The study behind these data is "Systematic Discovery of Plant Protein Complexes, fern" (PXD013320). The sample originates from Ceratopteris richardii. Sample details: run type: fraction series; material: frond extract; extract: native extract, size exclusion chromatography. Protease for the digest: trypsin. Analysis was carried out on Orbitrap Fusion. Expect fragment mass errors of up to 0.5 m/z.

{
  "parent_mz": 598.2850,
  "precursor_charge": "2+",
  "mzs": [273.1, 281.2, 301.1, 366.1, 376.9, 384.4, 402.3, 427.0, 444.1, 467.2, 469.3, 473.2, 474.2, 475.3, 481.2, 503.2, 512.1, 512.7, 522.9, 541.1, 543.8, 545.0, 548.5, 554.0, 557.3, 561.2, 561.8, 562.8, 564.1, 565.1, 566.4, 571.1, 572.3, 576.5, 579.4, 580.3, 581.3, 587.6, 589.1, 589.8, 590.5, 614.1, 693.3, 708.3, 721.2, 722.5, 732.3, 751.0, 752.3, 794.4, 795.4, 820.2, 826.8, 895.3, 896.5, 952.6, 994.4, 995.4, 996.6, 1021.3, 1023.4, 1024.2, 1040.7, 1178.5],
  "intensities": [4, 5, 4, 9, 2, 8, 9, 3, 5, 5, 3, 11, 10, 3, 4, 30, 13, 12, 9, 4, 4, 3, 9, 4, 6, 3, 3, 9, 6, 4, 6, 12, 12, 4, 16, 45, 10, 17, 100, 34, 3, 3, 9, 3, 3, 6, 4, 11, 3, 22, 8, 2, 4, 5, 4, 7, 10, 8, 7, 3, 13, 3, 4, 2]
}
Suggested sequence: ATAGTTEEM[Oxidation]LR (prob. 0.99)
Chemical formula: C47H82N14O20S; Error: +0.3 ppm; Intensity explained: 38%; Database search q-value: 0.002
Peak annotations: p-H2O++ 589.1, b6 503.2, y6 794.4, y9 1023.4, y9++ 512.7, y10++ 562.8, b5 402.3, y5 693.3, y6 M+1 795.4, y4 564.1, y7 895.3, a4 273.1, b4 301.1